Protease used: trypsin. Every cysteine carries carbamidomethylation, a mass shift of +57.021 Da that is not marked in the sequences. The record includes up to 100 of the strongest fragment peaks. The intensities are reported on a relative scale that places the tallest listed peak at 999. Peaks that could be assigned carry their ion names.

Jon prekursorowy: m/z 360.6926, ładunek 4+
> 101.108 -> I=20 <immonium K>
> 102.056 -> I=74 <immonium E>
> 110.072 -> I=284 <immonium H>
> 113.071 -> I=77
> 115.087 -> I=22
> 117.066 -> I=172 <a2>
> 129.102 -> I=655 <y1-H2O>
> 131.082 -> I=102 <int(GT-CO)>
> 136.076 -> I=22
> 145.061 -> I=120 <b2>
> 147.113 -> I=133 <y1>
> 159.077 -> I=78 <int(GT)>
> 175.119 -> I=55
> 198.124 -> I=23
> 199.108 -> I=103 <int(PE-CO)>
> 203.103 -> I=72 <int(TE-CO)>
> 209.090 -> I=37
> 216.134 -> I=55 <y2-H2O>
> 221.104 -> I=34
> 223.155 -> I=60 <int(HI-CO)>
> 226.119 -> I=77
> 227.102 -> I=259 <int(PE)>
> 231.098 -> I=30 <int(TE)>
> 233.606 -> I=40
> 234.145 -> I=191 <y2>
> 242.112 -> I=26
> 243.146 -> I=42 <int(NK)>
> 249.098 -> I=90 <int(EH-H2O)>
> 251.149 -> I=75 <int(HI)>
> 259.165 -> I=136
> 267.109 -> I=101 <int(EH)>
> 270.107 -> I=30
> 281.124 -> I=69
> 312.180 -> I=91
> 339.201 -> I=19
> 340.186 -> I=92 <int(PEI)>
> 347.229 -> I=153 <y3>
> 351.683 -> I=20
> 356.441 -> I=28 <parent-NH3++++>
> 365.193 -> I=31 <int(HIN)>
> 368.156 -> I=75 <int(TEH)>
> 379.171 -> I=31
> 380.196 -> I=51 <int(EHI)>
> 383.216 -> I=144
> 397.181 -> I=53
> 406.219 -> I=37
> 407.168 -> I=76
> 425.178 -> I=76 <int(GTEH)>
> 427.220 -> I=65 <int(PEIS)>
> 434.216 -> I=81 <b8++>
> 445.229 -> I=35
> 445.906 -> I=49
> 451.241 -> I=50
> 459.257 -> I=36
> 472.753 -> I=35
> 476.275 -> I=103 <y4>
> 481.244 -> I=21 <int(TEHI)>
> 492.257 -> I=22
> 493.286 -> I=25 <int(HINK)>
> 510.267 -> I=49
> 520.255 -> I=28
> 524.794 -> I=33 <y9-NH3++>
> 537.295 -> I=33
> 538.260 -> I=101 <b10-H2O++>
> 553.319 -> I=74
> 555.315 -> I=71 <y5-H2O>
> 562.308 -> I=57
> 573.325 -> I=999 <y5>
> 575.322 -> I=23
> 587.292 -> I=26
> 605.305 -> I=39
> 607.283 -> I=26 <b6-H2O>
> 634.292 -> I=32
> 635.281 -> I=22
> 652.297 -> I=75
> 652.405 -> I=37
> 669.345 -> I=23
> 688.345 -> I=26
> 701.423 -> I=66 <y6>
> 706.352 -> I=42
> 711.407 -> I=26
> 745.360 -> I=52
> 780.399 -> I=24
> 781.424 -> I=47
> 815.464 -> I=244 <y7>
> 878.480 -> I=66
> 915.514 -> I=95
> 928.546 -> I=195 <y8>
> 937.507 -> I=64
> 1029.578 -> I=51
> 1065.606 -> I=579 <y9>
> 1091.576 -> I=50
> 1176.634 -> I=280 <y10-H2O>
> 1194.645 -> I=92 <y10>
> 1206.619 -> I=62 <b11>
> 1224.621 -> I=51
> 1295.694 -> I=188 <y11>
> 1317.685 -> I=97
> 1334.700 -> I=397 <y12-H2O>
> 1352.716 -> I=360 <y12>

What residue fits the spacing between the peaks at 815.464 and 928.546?
The spacing comes out at 113.082. That corresponds to leucine or isoleucine (L/I), residue mass 113.084.

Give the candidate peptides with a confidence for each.
1. SGTEHINKPEISK	0.99

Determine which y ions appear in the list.
y1, y2, y3, y4, y5, y6, y7, y8, y9, y10, y11 and y12.

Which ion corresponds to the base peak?
The peak at m/z 573.325 is y5: the last 5 residues (PEISK), charge 1+.

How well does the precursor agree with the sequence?
Theoretical m/z 360.6927; mass error -0.2 ppm.